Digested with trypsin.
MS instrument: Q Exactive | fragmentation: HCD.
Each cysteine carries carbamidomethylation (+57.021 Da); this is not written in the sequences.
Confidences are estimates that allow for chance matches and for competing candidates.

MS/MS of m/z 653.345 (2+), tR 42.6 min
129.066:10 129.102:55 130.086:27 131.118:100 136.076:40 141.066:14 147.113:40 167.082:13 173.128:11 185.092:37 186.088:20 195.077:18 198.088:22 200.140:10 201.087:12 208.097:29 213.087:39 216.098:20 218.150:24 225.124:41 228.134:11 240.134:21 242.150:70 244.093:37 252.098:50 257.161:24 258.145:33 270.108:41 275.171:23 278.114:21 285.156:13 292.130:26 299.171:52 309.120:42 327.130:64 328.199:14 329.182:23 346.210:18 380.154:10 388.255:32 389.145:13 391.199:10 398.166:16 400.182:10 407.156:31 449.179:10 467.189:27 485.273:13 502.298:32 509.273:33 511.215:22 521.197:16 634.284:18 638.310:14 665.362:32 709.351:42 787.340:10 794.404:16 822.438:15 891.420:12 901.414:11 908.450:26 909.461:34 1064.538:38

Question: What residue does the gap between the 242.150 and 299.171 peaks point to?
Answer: Gap of 57.021 observed, consistent with residue mass 57.021 for glycine (G).

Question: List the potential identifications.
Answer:
* IQGVNEYNLQK | 99%

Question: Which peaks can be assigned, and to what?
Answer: 242.150 b2, 129.102 y1-H2O, 299.171 b3, 225.124 b2-NH3, 136.076 immonium Y, 147.113 y1, 1064.538 y9, 258.145 y2-NH3, 502.298 y4, 665.362 y5, 388.255 y3, 407.156 int(NEY), 130.086 y1-NH3, 908.450 y7, 257.161 y2-H2O, 275.171 y2, 794.404 y6, 521.197 int(NEYN), 285.156 int(QGV), 389.145 int(NEY-H2O), 485.273 y4-NH3, 891.420 y7-NH3, 400.182 int(GVNE), 391.199 int(YNL)

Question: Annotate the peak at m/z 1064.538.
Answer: The peak at m/z 1064.538 comes from y9, that is, the last 9 residues (GVNEYNLQK), charge 1+.

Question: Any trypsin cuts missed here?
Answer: Count: 0.